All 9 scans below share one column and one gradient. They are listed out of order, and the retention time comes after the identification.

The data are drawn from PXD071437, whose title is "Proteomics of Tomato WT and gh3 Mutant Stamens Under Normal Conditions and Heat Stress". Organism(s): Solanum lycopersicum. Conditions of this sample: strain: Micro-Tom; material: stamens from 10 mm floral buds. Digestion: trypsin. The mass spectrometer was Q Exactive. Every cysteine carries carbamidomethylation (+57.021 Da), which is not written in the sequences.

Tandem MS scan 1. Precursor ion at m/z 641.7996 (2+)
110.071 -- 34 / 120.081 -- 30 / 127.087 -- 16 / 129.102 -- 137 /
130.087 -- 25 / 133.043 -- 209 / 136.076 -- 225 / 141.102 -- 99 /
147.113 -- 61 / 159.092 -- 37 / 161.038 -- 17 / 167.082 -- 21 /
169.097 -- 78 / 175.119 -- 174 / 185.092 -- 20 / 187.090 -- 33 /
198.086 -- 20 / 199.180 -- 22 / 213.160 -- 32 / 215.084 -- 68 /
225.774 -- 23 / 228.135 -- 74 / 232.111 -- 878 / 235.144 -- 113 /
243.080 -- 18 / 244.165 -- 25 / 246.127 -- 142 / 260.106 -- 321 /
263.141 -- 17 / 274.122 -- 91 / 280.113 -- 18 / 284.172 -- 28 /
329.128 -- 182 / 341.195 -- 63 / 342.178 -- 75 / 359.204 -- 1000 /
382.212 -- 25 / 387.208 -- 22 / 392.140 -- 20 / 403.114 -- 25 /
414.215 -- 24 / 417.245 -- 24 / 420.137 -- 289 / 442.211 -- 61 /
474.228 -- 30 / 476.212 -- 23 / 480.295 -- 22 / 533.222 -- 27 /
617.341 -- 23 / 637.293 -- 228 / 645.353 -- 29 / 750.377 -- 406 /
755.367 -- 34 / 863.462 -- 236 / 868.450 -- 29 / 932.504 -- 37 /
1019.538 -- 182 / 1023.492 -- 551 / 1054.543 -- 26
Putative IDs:
#1 CVCIIYDPSR (confidence 99%)
Matched peaks:
175.119: y1
359.204: y3
474.228: y4
637.293: y5
750.377: y6
863.462: y7
1023.492: y8
260.106: b2
420.137: b3
533.222: b4
341.195: y3-H2O
342.178: y3-NH3
133.043: a1
232.111: a2
392.140: a3
167.082: int(PS-H2O)
185.092: int(PS)
246.127: int(CI-CO)
274.122: int(CI)
387.208: int(CII)
136.076: imm Y
tR = 57.0 min

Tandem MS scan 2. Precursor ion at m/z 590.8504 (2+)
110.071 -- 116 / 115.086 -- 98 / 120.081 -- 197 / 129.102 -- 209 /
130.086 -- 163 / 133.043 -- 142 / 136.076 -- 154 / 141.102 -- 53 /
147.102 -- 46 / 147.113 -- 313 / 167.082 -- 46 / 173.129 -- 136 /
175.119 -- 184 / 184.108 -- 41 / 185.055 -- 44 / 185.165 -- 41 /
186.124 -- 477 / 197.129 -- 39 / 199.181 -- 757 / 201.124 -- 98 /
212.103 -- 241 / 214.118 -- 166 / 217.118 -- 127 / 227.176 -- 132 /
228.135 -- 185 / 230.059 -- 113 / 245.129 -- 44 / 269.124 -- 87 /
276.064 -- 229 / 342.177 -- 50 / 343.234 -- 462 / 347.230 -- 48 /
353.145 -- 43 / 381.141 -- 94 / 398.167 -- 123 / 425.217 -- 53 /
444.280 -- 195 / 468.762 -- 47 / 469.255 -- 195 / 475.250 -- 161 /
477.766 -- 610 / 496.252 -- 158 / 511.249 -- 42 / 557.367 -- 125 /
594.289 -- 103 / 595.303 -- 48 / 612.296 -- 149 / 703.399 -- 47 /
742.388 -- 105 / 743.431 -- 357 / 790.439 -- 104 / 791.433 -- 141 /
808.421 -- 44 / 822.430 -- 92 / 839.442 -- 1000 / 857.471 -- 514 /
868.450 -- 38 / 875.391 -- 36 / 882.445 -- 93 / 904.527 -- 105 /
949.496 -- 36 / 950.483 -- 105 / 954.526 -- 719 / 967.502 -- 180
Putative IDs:
#1 LIPNGEITPVK (confidence 99%)
Matched peaks:
147.113: y1
343.234: y3
444.280: y4
557.367: y5
743.431: y7
857.471: y8
954.526: y9
477.766: y9^2
227.176: b2
129.102: y1-H2O
130.086: y1-NH3
468.762: y9-H2O^2
469.255: y9-NH3^2
199.181: a2
184.108: int(PN-CO)
197.129: int(PV)
212.103: int(PN)
269.124: int(PNG)
398.167: int(PNGE)
511.249: int(PNGEI)
612.296: int(PNGEIT)
tR = 53.5 min

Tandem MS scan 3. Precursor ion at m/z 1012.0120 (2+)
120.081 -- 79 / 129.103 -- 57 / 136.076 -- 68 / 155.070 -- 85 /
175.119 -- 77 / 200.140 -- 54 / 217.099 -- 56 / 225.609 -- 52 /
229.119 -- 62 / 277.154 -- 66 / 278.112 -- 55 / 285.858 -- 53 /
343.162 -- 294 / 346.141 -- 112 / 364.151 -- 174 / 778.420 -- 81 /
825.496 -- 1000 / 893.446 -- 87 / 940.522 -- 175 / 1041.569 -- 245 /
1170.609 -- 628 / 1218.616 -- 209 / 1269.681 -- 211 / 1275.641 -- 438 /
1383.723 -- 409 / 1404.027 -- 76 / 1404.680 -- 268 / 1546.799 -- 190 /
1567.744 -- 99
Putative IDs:
#1 FSELYNVETDPAAQLVAR (confidence 99%)
Matched peaks:
175.119: y1
825.496: y8
940.522: y9
1041.569: y10
1170.609: y11
1269.681: y12
1383.723: y13
1546.799: y14
364.151: b3
217.099: b2-H2O
346.141: b3-H2O
277.154: int(LY)
278.112: int(YN)
120.081: imm F
136.076: imm Y
Likely co-fragmented peptide: VENLYEGPLDDAYANAIR, charge 2, m/z 1011.99; its peaks: b2 229.119, b3 343.162, y7 778.420, y8 893.446, y11 1218.616, y12 1275.641, y13 1404.680, y14 1567.744
tR = 79.3 min

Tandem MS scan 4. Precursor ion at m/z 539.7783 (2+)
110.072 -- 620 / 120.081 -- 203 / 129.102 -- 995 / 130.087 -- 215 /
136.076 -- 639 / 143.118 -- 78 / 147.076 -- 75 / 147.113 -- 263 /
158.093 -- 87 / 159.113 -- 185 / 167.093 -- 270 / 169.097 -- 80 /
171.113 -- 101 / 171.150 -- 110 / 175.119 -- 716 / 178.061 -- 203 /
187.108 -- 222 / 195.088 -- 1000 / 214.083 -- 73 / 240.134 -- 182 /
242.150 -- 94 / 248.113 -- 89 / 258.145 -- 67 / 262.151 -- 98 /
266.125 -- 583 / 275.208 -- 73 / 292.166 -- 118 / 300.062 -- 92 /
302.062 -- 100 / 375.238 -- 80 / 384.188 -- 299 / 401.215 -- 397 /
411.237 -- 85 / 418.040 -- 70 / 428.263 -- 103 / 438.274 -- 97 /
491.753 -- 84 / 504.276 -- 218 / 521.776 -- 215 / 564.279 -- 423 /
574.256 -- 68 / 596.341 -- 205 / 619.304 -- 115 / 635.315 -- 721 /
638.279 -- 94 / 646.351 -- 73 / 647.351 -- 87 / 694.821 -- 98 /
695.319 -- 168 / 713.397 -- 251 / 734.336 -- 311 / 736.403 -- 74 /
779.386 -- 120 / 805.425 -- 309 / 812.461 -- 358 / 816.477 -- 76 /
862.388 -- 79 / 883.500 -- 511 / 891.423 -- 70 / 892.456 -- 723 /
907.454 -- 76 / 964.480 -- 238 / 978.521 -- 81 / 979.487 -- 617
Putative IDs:
#1 VSSGLAYPER (confidence 99%)
Matched peaks:
175.119: y1
401.215: y3
564.279: y4
635.315: y5
805.425: y7
892.456: y8
979.487: y9
187.108: b2
158.093: y1-NH3
384.188: y3-NH3
169.097: b2-H2O
159.113: a2
240.134: int(SGL-H2O)
242.150: int(GLA)
258.145: int(SGL)
136.076: imm Y
tR = 39.7 min

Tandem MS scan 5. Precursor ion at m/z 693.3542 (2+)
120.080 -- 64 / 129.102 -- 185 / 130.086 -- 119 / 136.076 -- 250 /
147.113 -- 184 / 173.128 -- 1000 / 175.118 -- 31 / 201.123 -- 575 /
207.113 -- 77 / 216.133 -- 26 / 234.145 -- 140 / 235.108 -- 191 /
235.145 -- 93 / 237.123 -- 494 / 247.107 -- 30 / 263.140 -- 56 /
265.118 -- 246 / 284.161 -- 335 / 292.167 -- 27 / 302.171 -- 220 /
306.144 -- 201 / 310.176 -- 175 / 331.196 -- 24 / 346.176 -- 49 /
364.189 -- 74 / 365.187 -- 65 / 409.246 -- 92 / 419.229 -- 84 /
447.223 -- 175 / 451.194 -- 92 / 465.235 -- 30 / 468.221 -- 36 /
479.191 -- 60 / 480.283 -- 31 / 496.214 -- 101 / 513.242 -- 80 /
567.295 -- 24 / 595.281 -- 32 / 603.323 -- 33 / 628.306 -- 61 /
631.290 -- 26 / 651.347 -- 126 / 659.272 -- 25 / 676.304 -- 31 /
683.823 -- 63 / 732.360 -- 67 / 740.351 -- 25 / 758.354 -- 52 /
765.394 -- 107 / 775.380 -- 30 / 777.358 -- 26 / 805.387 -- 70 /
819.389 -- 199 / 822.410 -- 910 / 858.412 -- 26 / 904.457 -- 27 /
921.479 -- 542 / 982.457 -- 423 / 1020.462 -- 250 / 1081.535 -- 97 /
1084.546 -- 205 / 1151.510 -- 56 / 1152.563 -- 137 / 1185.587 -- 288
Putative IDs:
#1 TVTYVGNGNAVYK (confidence 99%)
Matched peaks:
147.113: y1
310.176: y2
409.246: y3
480.283: y4
651.347: y6
765.394: y7
822.410: y8
921.479: y9
1084.546: y10
1185.587: y11
201.123: b2
302.171: b3
465.235: b4
129.102: y1-H2O
130.086: y1-NH3
292.167: y2-H2O
805.387: y8-NH3
904.457: y9-NH3
284.161: b3-H2O
447.223: b4-H2O
173.128: a2
235.145: int(YV-CO)
237.123: int(TY-CO)
247.107: int(TY-H2O)
263.140: int(YV)
265.118: int(TY)
346.176: int(VTY-H2O)
364.189: int(VTY)
136.076: imm Y
Likely co-fragmented peptide: YAAVYSEVQNSR, charge 2, m/z 693.84; its peaks: y1 175.118, b2 235.108, b3 306.144, y5 603.323, y6 732.360, y8 982.457, y9 1081.535, y10 1152.563
tR = 43.6 min

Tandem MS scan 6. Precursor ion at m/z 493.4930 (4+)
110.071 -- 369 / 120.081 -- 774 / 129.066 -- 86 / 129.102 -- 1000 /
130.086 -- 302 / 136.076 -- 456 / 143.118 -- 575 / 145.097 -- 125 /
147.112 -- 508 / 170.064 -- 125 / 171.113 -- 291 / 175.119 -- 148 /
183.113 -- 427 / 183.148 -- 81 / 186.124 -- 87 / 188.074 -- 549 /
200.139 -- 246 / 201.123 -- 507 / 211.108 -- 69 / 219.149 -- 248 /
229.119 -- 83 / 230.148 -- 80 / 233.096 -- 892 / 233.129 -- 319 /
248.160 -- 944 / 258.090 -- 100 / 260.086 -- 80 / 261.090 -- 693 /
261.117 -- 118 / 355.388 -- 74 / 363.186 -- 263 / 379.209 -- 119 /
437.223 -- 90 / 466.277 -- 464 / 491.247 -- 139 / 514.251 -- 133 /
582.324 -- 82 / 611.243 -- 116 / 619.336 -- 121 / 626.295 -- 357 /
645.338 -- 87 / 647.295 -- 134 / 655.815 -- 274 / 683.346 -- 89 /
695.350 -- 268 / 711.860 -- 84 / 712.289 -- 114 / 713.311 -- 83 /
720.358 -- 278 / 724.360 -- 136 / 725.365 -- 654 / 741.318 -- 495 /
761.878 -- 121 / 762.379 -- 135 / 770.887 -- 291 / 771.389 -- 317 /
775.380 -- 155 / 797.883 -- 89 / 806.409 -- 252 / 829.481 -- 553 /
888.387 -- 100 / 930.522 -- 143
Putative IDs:
#1 MEVATDEQHTPIKQDTK (confidence 99%)
Matched peaks:
147.112: y1
248.160: y2
363.186: y3
491.247: y4
619.336: y5
829.481: y7
930.522: y8
720.358: y12^2
770.887: y13^2
514.251: y13^3
806.409: y14^2
261.090: b2
129.102: y1-H2O
130.086: y1-NH3
230.148: y2-H2O
761.878: y13-H2O^2
762.379: y13-NH3^2
797.883: y14-NH3^2
233.096: a2
582.324: int(PIKQD)
110.071: imm H
771.389: y13^2 iso1
tR = 32.4 min

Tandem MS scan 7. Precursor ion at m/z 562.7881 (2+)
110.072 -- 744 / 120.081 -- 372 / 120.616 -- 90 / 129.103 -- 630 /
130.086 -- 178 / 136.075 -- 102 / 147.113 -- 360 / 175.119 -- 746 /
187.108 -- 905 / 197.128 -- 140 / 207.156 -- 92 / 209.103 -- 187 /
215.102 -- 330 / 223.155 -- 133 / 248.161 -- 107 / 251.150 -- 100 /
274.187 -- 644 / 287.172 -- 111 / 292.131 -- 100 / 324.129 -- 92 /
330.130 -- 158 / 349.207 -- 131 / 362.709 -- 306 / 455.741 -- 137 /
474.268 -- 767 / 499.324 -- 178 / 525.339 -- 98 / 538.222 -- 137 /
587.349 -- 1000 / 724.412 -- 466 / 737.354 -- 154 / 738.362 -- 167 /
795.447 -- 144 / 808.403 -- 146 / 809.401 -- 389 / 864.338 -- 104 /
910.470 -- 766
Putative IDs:
#1 DVDAHIAEVR (confidence 99%)
Matched peaks:
175.119: y1
274.187: y2
474.268: y4
587.349: y5
724.412: y6
362.709: y6^2
795.447: y7
910.470: y8
455.741: y8^2
215.102: b2
330.130: b3
538.222: b5
187.108: a2
209.103: int(AH)
223.155: int(HI-CO)
251.150: int(HI)
324.129: int(DAH)
110.072: imm H
tR = 38.9 min

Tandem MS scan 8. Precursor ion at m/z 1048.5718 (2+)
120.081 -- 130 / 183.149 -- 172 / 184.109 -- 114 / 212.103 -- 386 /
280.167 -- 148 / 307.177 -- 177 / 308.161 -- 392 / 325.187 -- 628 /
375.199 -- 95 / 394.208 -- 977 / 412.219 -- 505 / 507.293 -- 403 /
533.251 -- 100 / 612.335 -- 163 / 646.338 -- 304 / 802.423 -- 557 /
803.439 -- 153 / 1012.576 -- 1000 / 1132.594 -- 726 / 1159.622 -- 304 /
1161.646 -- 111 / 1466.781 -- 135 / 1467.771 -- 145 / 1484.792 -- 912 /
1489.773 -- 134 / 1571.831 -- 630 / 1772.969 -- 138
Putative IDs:
#1 NPLSISPDLFPIGVIQEEK (confidence 99%)
Matched peaks:
533.251: y4
646.338: y5
802.423: y7
1012.576: y9
1159.622: y10
1484.792: y13
1571.831: y14
212.103: b2
325.187: b3
412.219: b4
612.335: b6
1466.781: y13-H2O
1467.771: y13-NH3
307.177: b3-H2O
308.161: b3-NH3
394.208: b4-H2O
507.293: b5-H2O
184.109: a2
120.081: imm F
tR = 102.9 min

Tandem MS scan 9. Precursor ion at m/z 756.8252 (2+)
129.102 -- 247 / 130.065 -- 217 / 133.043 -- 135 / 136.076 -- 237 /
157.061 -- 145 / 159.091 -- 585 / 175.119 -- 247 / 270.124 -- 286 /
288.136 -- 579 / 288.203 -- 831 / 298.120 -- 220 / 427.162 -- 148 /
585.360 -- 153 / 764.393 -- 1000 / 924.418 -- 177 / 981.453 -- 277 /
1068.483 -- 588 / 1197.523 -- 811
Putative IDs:
#1 EWESGCPTYDIR (confidence 99%)
Matched peaks:
175.119: y1
288.203: y2
764.393: y6
924.418: y7
981.453: y8
1068.483: y9
1197.523: y10
298.120: b2-H2O
427.162: b3-H2O
288.136: a2
133.043: imm C(cam)
136.076: imm Y
159.091: imm W
tR = 54.2 min